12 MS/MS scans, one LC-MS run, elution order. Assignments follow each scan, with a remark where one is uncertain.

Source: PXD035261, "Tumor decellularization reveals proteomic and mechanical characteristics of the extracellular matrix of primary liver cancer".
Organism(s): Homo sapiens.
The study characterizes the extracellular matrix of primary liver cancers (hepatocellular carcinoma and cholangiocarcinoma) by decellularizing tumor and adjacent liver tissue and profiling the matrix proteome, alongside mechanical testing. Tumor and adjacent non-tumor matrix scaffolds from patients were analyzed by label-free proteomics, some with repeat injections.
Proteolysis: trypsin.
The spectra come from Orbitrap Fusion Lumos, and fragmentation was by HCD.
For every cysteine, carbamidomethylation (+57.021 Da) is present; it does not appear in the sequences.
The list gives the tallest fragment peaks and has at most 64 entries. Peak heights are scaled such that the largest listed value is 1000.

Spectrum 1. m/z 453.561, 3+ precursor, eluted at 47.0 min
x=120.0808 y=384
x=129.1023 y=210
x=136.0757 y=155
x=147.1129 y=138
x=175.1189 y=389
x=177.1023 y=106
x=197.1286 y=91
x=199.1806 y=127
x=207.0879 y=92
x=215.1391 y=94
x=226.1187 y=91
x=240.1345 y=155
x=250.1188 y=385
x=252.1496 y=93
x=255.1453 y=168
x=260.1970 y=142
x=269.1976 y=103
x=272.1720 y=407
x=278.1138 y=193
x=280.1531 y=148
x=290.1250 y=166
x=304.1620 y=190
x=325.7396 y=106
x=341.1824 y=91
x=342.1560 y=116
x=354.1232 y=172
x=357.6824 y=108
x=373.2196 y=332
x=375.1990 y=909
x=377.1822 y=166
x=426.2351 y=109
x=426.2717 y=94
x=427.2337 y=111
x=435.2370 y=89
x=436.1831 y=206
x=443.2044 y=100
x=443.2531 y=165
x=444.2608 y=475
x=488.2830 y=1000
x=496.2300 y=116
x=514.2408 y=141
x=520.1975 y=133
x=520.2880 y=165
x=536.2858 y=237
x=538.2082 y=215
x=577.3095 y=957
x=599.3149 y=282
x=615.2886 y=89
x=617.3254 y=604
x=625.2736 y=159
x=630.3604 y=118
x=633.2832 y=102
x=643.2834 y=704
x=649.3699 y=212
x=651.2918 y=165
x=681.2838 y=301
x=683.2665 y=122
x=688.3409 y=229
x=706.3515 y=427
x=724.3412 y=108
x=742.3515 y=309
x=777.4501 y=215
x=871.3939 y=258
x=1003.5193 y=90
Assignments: 488.2830 y4, 375.1990 y3, 643.2834 b6, 617.3254 y5, 175.1189 y1, 120.0808 immonium F, 742.3515 b7, 599.3149 y5-H2O, 871.3939 b8, 304.1620 y2, 625.2736 b6-H2O, 514.2408 b5, 342.1560 b3, 496.2300 b5-H2O, 724.3412 b7-H2O, 177.1023 a2, 443.2044 b4, 615.2886 a6
Possible sequences:
- GFHTAQ(+0.98)VELAER [firm, 99%]
Theoretical neutral mass: 1357.6626 Da; Backbone bonds with an ion: 9 of 11; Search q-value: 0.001

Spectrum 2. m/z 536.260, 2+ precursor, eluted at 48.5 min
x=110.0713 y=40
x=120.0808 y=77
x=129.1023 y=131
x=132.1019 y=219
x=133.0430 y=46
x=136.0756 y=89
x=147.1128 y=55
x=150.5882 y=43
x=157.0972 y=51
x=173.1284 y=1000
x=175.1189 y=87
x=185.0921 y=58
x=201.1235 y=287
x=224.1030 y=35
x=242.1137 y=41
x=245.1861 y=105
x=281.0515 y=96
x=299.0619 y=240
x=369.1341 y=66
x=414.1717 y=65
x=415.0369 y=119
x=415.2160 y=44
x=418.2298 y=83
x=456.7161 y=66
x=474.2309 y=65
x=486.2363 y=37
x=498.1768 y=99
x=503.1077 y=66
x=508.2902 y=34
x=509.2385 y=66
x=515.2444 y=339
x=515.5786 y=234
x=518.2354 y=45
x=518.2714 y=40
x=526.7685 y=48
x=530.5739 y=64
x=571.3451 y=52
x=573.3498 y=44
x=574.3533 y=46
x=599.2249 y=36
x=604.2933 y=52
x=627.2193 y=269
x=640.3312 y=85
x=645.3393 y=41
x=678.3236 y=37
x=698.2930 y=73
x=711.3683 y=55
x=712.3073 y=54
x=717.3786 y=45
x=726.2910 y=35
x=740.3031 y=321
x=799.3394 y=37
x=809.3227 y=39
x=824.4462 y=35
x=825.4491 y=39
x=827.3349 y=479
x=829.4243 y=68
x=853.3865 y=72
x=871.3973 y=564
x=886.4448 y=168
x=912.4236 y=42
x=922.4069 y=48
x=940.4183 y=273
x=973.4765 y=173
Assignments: 173.1284 a2, 871.3973 y7, 827.3349 b7, 201.1235 b2, 940.4183 b8, 132.1019 y1, 245.1861 y2, 498.1768 internal CAHE, 640.3312 y5, 698.2930 b6, 853.3865 y7-H2O, 509.2385 internal HEEL, 369.1341 internal CAH, 414.1717 b7^2, 711.3683 y6, 922.4069 b8-H2O, 133.0430 immonium C(cam), 912.4236 a8, 110.0713 immonium H, 809.3227 b7-H2O, 799.3394 a7
Possible sequences:
- TVCAHEELL [firm, 99%]
Theoretical neutral mass: 1070.5066 Da; Backbone bonds with an ion: 6 of 8; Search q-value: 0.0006

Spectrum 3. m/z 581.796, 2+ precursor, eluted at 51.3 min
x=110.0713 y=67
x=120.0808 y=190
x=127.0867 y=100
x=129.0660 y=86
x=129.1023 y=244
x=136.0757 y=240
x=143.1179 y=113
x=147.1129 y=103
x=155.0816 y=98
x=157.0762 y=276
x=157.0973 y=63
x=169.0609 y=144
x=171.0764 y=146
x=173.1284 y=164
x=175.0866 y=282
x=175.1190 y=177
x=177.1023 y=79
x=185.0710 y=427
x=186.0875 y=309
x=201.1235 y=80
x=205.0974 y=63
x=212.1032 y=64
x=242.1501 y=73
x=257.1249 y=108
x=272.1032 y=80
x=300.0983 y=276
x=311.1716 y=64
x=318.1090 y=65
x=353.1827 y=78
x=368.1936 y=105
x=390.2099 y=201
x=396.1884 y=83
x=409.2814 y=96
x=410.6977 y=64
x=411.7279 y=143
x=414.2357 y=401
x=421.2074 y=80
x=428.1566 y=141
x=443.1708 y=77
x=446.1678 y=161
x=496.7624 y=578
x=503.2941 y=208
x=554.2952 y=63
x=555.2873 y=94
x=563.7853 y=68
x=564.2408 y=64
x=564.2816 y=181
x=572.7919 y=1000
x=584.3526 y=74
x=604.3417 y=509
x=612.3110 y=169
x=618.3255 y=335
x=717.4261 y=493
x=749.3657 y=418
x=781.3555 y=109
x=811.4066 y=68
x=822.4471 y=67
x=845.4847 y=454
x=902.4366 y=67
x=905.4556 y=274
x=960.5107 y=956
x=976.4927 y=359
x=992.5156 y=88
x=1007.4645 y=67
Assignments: 572.7919 prec-H2O^2, 960.5107 y8, 604.3417 y5, 717.4261 y6, 845.4847 y7, 175.0866 a1, 300.0983 b2-H2O, 503.2941 y4, 390.2099 y3, 175.1190 y1, 173.1284 internal LS-CO, 446.1678 b3, 428.1566 b3-H2O, 201.1235 internal LS, 242.1501 internal QL, 318.1090 b2
Possible sequences:
- W(+15.99)DQLTLSQR [fair, 75%]

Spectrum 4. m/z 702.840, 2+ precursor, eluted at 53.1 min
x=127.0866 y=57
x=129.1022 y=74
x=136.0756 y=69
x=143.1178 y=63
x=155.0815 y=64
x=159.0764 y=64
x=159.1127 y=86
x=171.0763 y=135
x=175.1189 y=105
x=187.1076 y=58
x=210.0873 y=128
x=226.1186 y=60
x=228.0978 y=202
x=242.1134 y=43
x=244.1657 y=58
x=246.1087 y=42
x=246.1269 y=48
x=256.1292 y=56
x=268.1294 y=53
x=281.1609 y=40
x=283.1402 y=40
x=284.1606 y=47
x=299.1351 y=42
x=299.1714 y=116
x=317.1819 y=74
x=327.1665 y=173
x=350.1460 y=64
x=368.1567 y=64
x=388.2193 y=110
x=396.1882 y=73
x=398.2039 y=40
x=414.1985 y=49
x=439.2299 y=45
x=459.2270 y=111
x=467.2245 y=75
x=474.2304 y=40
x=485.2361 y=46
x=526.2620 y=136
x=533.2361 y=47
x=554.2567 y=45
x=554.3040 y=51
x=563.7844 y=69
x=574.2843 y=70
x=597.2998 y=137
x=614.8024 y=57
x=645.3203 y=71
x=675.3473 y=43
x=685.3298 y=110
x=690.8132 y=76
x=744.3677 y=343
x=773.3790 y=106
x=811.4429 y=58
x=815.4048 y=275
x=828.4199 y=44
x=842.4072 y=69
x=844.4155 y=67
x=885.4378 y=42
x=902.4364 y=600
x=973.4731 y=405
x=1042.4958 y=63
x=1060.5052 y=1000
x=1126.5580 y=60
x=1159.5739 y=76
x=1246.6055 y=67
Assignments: 1060.5052 y10, 902.4364 y8, 973.4731 y9, 744.3677 y6, 815.4048 y7, 228.0978 b3-H2O, 327.1665 b4-H2O, 597.2998 y5, 526.2620 y4, 175.1189 y1, 159.1127 internal SV-CO, 1159.5739 y11, 136.0756 immonium Y, 1246.6055 y12, 159.0764 b2, 1042.4958 y10-H2O, 187.1076 internal SV, 614.8024 y12-H2O^2, 414.1985 b5-H2O, 485.2361 b6-H2O, 439.2299 y3, 246.1087 b3
Possible sequences:
- ASSVSASAFASTYR [firm, 99%]
Theoretical neutral mass: 1403.6681 Da; Backbone bonds with an ion: 11 of 13; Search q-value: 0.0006

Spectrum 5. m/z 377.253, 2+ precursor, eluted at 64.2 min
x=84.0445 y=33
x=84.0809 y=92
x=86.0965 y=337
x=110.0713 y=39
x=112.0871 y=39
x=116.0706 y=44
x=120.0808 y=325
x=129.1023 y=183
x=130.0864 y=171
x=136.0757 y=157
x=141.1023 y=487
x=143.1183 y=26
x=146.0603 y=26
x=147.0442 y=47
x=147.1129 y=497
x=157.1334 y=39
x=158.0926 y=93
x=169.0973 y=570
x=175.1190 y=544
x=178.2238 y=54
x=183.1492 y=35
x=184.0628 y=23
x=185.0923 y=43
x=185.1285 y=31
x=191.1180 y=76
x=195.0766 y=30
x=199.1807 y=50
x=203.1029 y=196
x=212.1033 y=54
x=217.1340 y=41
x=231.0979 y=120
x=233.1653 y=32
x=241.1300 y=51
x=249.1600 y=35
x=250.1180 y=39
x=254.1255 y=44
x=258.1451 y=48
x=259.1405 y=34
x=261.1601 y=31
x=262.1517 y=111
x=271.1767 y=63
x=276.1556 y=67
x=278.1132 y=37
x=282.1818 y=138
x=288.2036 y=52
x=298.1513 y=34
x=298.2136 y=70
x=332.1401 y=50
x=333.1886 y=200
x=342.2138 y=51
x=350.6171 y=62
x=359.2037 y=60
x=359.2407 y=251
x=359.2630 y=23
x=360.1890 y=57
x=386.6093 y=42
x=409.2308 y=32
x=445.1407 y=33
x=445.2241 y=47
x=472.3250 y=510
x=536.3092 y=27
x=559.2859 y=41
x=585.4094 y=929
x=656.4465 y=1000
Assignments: 656.4465 y6, 585.4094 y5, 169.0973 b2, 175.1190 y1, 472.3250 y4, 141.1023 a2, 86.0965 immonium L/I, 359.2407 y3, 282.1818 b3, 158.0926 y1-NH3, 298.2136 internal ALI, 271.1767 y2-NH3, 288.2036 y2, 342.2138 y3-NH3, 157.1334 internal AL-CO, 112.0871 immonium R-NH3, 185.1285 internal AL
Possible sequences:
- PALIALR [firm, 99%]
Theoretical neutral mass: 752.4909 Da; Backbone bonds with an ion: 6 of 6; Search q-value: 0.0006

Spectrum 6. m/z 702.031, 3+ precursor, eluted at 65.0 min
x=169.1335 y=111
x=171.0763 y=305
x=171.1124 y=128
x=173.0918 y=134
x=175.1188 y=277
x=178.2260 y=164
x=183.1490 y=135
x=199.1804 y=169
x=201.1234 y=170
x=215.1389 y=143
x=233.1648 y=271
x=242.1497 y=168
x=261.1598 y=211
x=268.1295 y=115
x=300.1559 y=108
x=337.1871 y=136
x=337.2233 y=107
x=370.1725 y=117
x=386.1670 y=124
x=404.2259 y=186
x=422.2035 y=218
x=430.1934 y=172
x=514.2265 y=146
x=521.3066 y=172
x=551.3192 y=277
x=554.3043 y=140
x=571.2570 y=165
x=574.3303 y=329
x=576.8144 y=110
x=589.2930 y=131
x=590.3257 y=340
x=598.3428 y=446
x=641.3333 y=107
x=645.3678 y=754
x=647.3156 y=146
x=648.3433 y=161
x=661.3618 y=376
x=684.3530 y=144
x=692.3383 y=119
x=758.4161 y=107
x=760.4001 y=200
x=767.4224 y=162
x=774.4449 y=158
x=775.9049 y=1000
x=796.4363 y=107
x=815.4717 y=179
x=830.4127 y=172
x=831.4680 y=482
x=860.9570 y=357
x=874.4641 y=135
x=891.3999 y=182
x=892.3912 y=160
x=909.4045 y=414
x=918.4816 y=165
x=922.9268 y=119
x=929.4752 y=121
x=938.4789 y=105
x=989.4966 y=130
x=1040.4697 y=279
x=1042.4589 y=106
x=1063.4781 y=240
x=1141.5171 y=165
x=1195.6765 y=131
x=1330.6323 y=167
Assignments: none
Possible sequences: not identified

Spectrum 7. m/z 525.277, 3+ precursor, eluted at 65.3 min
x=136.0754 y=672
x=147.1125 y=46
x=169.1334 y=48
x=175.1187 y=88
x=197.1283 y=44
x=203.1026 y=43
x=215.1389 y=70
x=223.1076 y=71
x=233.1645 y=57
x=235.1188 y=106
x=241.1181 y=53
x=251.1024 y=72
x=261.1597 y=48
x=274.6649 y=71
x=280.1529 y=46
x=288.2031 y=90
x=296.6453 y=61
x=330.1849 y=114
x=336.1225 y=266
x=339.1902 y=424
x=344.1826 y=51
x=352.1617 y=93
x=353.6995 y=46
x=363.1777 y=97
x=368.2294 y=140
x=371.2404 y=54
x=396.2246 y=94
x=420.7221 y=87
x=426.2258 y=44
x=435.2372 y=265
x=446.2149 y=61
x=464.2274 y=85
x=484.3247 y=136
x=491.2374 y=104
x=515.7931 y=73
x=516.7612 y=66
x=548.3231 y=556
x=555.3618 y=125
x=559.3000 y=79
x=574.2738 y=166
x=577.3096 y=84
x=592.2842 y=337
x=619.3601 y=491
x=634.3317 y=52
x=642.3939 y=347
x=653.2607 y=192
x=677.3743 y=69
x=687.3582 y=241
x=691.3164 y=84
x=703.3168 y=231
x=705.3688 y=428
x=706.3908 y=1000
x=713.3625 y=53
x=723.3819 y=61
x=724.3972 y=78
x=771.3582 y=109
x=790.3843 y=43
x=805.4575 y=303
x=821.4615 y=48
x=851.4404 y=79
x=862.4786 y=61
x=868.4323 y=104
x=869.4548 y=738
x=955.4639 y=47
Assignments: 706.3908 y6, 869.4548 y7, 136.0754 immonium Y, 548.3231 y4, 619.3601 y5, 705.3688 b7, 642.3939 y6-CH4SO, 592.2842 b6, 805.4575 y7-CH4SO, 435.2372 y3, 687.3582 b7-H2O, 574.2738 b6-H2O, 484.3247 y4-CH4SO, 555.3618 y5-CH4SO, 235.1188 internal PH, 491.2374 b5, 868.4323 b8, 363.1777 b4, 288.2031 y2, 175.1187 y1, 464.2274 internal PHQT, 577.3096 internal PHQTI, 851.4404 y7-H2O, 251.1024 internal YS, 223.1076 internal YS-CO, 274.6649 y4^2, 215.1389 internal TI, 677.3743 a7, 296.6453 b6^2, 723.3819 y12^2, 371.2404 y3-CH4SO, 344.1826 b7-H2O^2, 955.4639 b9, 353.6995 y6^2, 197.1283 internal TI-H2O, 426.2258 y7-H2O^2
Possible sequences:
- GAPHQTIYSALM(+15.99)IR [firm, 99%]
Theoretical neutral mass: 1572.8082 Da; Backbone bonds with an ion: 11 of 13; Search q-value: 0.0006

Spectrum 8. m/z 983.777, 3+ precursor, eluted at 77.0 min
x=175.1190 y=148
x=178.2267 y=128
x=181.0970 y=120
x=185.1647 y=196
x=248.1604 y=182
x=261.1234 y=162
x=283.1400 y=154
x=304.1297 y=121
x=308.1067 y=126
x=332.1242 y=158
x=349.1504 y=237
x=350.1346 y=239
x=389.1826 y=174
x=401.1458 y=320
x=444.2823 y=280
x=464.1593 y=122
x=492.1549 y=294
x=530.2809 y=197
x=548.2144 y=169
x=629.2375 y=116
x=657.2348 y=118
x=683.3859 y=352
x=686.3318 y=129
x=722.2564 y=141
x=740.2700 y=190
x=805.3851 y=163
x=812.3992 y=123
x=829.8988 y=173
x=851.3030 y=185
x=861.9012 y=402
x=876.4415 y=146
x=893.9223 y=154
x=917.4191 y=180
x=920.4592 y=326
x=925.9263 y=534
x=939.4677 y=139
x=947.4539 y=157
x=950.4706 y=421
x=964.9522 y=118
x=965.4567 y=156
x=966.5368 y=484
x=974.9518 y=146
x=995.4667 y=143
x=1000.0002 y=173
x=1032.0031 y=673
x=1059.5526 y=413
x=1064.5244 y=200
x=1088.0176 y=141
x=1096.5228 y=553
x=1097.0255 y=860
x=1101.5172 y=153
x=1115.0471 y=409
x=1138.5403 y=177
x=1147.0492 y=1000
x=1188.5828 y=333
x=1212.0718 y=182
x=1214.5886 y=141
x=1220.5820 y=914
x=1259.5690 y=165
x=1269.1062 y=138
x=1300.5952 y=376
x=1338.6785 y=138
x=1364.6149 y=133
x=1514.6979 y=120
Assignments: 1147.0492 y20^2, 1220.5820 y21^2, 1097.0255 y19^2+i, 1032.0031 y18^2, 1096.5228 y19^2, 925.9263 y16^2, 1059.5526 y10, 1115.0471 y20-CH4SO^2, 861.9012 y15^2, 1300.5952 y22^2, 1188.5828 y21-CH4SO^2, 492.1549 b4-H2O, 444.2823 y4, 350.1346 b3, 1064.5244 y19-CH4SO^2, 530.2809 y10^2, 740.2700 b6-H2O, 1212.0718 y21-NH3^2, 248.1604 y2, 917.4191 y16-NH3^2, 1138.5403 y20-NH3^2, 1000.0002 y18-CH4SO^2, 829.8988 y15-CH4SO^2, 332.1242 b3-H2O, 893.9223 y16-CH4SO^2, 1088.0176 y19-NH3^2, 308.1067 internal CF, 657.2348 b5, 629.2375 a5
Possible sequences:
- EGYCFTEVLQN(+0.98)M(+15.99)CQIGSSNRNPVTK [tentative, 45%]
- EGYCFTEVLQNM(+15.99)CQ(+0.98)IGSSNRNPVTK [tentative, 40%]

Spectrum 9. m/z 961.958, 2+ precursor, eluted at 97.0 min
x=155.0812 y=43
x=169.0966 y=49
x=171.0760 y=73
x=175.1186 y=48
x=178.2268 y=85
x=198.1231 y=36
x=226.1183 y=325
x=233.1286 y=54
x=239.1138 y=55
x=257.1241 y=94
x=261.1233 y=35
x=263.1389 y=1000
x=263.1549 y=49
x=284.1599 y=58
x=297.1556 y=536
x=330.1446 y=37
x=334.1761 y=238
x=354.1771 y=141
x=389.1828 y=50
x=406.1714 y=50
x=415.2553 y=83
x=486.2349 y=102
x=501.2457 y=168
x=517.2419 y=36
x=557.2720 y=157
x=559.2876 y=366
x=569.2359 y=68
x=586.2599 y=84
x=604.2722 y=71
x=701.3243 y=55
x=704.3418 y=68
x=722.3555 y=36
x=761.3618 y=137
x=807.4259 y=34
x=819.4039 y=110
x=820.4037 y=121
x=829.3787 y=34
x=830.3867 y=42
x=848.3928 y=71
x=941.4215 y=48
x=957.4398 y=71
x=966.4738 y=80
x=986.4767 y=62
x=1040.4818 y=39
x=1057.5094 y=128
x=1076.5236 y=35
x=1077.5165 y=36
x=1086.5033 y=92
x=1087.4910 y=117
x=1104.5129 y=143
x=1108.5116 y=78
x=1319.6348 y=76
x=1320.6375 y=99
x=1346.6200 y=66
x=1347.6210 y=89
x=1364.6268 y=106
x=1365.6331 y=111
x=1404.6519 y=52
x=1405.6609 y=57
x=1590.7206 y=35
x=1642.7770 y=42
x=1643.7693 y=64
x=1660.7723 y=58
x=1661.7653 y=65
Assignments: 263.1389 y2, 297.1556 internal PQA, 559.2876 y5, 226.1183 internal QP, 334.1761 y3, 501.2457 internal PQQF, 557.2720 internal PYPQA, 1104.5129 b9, 354.1771 b3, 761.3618 internal PQQFPY, 1087.4910 b9-NH3, 1365.6331 b11+i, 819.4039 y7, 1364.6268 b11, 486.2349 internal PYPQ, 1320.6375 y11+i, 257.1241 b2, 1086.5033 b9-H2O, 1347.6210 b11-H2O+i, 586.2599 b5-H2O, 966.4738 y8, 1319.6348 y11, 604.2722 b5, 957.4398 b8, 1346.6200 b11-H2O, 1661.7653 b14+i, 1643.7693 b14-H2O+i, 1660.7723 b14, 701.3243 b6, 239.1138 b2-H2O, 233.1286 internal YP-CO, 389.1828 internal YPQ, 169.0966 internal AP, 1642.7770 b14-H2O, 517.2419 internal YPQQ, 198.1231 internal QP-CO, 722.3555 y6, 261.1233 internal YP, 829.3787 b7
Possible sequences:
- QQPSYPQQFPYPQAPF [firm, 99%]
Theoretical neutral mass: 1921.8999 Da; Backbone bonds with an ion: 11 of 15; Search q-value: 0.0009

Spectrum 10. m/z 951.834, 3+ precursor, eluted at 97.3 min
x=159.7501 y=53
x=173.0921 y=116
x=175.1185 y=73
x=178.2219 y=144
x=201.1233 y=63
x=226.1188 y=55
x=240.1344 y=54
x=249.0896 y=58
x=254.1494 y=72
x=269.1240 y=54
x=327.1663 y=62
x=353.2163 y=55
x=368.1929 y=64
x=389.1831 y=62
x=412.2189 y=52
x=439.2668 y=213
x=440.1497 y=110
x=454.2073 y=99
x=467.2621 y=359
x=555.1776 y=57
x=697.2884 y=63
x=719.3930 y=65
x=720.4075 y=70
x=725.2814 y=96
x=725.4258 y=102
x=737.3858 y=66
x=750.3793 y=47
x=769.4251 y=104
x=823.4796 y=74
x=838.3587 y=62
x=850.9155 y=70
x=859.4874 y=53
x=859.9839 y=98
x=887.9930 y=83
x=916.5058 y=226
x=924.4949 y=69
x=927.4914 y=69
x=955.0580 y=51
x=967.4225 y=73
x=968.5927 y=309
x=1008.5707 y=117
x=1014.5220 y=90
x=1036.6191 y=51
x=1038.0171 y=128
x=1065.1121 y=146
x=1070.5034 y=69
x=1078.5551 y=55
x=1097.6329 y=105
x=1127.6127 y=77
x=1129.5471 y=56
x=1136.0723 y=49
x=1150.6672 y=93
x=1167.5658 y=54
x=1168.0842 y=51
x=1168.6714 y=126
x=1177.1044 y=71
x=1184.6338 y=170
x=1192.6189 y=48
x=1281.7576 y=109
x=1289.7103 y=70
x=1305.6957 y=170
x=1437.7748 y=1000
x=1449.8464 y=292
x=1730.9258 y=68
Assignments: 968.5927 y8, 1449.8464 y13, 916.5058 y18^2, 1065.1121 y21^2, 1168.6714 y10, 1008.5707 y20^2, 440.1497 b3, 1281.7576 y11, 1097.6329 y9, 725.4258 y13^2, 859.9839 y16^2+i, 725.2814 b6, 1150.6672 y10-H2O, 887.9930 y17^2, 697.2884 a6, 838.3587 b7, 249.0896 a2, 555.1776 b4, 353.2163 internal PALA, 269.1240 internal PGN, 859.4874 y16^2
Possible sequences:
- M(+15.99)EYDGILIAGGPGNPALAEPLIQ(+0.98)NVRK [tentative, 50%]
- M(+15.99)EYDGILIAGGPGNPALAEPLIQN(+0.98)VRK [speculative, 35%]

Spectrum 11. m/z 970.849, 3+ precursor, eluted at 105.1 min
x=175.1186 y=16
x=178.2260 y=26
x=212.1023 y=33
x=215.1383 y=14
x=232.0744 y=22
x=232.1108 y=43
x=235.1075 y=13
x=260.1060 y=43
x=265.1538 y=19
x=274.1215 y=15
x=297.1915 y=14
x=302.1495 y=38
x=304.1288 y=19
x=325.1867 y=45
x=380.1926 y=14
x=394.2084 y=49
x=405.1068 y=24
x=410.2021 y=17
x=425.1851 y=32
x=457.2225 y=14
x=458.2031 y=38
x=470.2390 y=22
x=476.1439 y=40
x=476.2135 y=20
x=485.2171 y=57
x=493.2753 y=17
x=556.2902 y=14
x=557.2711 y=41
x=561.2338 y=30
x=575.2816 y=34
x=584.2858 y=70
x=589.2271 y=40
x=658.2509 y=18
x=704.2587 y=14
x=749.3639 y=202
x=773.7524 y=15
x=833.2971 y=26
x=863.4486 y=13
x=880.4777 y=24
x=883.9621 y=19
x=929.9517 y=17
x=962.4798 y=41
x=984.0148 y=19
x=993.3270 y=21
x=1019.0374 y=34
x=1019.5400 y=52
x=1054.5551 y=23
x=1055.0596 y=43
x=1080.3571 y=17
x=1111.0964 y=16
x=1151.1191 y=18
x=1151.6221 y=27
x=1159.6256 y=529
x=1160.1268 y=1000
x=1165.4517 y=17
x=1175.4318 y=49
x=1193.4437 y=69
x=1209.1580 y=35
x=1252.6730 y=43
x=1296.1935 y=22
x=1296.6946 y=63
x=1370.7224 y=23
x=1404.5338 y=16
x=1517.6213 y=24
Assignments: 1160.1268 y23^2+i, 1159.6256 y23^2, 1296.6946 y26^2+i, 1019.5400 y20^2+i, 1055.0596 y21^2+i, 1252.6730 y25^2, 302.1495 b3-H2O, 1209.1580 y24^2, 1019.0374 y20^2, 575.2816 b6-H2O, 1151.6221 y23-NH3^2+i, 880.4777 y8, 1054.5551 y21^2, 1296.1935 y26^2, 476.2135 b5-H2O, 1151.1191 y23-NH3^2, 1111.0964 y22^2, 175.1186 y1, 863.4486 y8-NH3
Possible sequences:
- ATFSSVPLAASISAVSLEVAQ(+0.98)PGPSNRPR [fair, 70%]

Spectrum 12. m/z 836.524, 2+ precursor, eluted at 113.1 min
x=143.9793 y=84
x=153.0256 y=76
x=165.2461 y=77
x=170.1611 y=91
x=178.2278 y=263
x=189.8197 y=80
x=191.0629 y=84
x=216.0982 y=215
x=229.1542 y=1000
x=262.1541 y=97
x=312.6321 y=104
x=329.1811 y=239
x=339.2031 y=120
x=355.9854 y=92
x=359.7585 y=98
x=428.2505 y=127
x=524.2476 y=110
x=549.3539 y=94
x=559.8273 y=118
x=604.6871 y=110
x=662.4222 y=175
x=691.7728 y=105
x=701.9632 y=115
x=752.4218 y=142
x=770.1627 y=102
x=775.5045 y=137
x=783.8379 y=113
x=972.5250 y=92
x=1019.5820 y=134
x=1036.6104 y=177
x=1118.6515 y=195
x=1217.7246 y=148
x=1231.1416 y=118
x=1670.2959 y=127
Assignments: 229.1542 y2, 329.1811 b3, 216.0982 b2, 1118.6515 b11, 1217.7246 b12, 752.4218 b7, 1019.5820 b10, 428.2505 b4
Possible sequences:
- SQLVQPVGPLVVLLPL [firm, 99%]
Theoretical neutral mass: 1671.0335 Da; Backbone bonds with an ion: 8 of 15; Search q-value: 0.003